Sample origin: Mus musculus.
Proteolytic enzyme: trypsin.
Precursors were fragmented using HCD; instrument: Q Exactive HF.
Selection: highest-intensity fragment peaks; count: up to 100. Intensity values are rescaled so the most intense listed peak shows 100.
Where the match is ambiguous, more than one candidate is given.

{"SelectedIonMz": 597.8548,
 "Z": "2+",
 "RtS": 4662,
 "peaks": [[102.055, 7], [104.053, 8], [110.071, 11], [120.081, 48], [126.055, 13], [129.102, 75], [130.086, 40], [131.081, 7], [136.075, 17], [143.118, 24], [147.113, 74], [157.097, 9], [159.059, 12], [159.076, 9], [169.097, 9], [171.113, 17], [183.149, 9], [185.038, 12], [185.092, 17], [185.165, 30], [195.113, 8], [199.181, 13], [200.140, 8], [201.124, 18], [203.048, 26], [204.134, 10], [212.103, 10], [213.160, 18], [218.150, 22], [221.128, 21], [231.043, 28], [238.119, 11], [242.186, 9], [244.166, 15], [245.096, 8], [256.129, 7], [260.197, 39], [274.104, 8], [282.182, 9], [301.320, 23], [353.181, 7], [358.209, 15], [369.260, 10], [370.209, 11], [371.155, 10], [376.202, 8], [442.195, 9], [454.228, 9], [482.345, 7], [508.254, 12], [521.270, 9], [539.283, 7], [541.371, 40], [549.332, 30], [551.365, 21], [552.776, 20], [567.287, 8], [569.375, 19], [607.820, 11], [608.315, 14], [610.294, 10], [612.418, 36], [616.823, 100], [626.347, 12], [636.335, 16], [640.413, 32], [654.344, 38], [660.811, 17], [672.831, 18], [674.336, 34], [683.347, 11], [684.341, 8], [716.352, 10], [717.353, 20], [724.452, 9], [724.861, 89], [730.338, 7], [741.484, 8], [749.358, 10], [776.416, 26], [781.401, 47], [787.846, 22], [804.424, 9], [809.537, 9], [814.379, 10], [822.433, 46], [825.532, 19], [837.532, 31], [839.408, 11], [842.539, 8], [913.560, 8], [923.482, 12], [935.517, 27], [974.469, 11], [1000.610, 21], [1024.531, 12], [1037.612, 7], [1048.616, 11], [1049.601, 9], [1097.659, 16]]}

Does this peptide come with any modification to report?
Modifications to report: none.

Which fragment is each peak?
129.10 [y(1)-H2O]; 130.09 [y(1)-NH3]; 147.11 [y(1)]; 195.11 [b(2)]; 238.12 [internal-PSA-H2O]; 242.19 [y(2)-H2O]; 256.13 [internal-PSA]; 260.20 [y(2)]; 282.18 [internal-IPA]; 353.18 [b(4)]; 454.23 [b(5)]; 541.37 [y(5)]; 549.33 [y(11) 2+]; 626.35 [a(7)]; 636.34 [b(7)-H2O]; 654.34 [b(7)]; 724.45 [y(7)-NH3]; 741.48 [y(7)]; 804.42 [b(9)-H2O]; 822.43 [b(9)]; 842.54 [y(8)]; 913.56 [y(9)]; 935.52 [b(10)]; 1000.61 [y(10)]; 1048.62 [b(11)]; 1097.66 [y(11)]

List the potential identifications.
PPSATSIPAILK - fairly confident or SPPAGADLLLLK - doubtful
Different peptides fit this precursor.

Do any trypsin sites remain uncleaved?
Count: 0.